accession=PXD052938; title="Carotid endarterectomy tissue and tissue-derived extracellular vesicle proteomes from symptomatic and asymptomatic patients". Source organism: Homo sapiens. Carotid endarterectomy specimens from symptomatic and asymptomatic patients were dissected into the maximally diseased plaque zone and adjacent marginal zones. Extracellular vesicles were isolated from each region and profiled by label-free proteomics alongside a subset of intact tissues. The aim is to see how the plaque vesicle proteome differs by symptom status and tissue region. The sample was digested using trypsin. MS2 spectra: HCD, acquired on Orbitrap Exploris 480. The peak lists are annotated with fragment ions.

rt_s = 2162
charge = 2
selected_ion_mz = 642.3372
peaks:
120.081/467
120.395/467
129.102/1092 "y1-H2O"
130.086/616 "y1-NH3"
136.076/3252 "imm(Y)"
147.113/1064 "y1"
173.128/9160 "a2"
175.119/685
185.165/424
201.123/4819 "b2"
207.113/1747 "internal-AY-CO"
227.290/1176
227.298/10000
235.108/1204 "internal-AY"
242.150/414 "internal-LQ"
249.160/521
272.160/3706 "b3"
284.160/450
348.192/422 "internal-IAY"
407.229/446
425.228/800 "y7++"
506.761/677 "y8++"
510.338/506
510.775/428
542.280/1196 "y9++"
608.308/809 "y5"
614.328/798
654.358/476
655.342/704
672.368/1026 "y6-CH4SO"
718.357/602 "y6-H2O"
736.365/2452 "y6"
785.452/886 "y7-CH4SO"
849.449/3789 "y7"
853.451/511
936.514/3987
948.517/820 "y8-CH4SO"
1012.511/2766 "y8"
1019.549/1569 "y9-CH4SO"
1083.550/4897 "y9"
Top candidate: SIAYLQM(+15.99)NSLK, firm, 99%
Chemical formula: C56H94N14O18S
Mass error: +0.6 ppm
Explained intensity: 69%
From protein: Immunoglobulin heavy variable 3-49 (IGHV3-49, A0A0A0MS15)
Protein positions: 98-108
Protein's organism: Homo sapiens
Measured neutral mass: 1282.660 Da
Order not shown by the fragments: S1-I2, M7-L10